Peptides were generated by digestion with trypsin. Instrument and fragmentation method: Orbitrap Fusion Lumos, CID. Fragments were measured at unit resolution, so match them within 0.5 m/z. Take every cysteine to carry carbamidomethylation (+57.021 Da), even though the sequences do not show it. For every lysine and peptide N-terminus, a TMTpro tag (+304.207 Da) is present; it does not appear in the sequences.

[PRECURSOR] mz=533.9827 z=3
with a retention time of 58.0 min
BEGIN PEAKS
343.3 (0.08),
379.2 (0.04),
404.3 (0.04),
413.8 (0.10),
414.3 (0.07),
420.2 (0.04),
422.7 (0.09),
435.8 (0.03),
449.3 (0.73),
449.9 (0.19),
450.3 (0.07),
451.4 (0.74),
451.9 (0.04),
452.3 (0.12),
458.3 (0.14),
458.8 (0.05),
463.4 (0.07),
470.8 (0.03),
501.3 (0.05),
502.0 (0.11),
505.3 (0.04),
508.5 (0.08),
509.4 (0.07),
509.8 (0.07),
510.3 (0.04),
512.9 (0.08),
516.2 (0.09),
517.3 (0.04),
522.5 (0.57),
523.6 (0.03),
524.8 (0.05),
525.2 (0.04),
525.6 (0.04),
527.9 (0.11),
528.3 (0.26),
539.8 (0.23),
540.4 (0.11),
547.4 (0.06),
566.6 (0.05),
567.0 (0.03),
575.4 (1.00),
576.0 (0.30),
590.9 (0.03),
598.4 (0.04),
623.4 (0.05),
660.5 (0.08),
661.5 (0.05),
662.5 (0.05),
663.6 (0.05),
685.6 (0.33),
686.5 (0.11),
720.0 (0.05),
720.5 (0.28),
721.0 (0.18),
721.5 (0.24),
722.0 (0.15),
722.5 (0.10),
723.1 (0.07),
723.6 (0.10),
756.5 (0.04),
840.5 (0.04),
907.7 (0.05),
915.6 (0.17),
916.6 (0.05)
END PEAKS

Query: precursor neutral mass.
A neutral mass of 1598.926 Da follows from (m/z − 1.00728) × 3.

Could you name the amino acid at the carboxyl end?
That is lysine (K).

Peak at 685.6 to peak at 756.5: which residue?
A difference of 70.9 is observed; it matches alanine (A), residue mass 71.0.

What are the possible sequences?
IQNPSAYAK, probability 99%

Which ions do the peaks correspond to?
| m/z | ion |
|---|---|
| 575.4 | b8++ |
| 451.4 | y1 |
| 449.3 | b6-H2O++ |
| 522.5 | y2 |
| 685.6 | y3 |
| 539.8 | b7++ |
| 915.6 | b6 |
| 458.3 | b6++ |
| 527.9 | y7++ |
| 686.5 | y3 isotope |
| 422.7 | b5++ or y5++ |
| 660.5 | b3 |
| 916.6 | b6 isotope |
| 661.5 | b3 isotope |
| 756.5 | y4 |
| 523.6 | y2 isotope |

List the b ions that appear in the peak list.
b3, b6, b7 and b8.